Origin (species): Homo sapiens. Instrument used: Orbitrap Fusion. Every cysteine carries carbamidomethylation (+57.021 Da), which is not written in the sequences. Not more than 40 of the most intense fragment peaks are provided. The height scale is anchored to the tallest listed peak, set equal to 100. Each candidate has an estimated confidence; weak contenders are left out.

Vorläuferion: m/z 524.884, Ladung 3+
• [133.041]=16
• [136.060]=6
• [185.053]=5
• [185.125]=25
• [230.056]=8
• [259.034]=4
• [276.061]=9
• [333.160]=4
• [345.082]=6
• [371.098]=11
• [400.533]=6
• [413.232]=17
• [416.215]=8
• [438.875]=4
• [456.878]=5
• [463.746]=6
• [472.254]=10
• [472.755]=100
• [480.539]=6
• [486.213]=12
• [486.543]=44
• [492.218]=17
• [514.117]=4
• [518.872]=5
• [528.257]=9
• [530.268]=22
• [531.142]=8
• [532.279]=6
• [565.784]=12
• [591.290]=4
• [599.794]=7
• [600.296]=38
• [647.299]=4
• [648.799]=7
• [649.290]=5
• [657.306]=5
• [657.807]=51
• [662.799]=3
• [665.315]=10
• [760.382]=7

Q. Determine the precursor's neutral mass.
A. 1571.630 Da = 3 × (m/z − 1.00728).

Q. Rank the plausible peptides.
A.
#1 CDS[+79.9663]ADLR[+10.0083]HDIDR[+10.0083] - 0.99

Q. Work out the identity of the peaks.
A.
133.04: a1
185.13: y1
276.06: b2
333.16: y5^2+
345.08: b3-H3PO4
413.23: y3
416.22: y6^2+
463.75: y7-H2O^2+
472.76: y7^2+
492.22: prec-H3PO4^3+
518.87: prec-H2O^3+
528.26: y4
530.27: y8^2+
531.14: b5-H3PO4
532.28: int DLR[+10.0083]H
565.78: y9^2+
600.30: y10-H3PO4^2+
647.30: y5-H2O
649.29: y10^2+
657.81: y11-H3PO4^2+
665.32: y5

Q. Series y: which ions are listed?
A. y1, y3, y4, y5, y6, y7, y8, y9 and y10.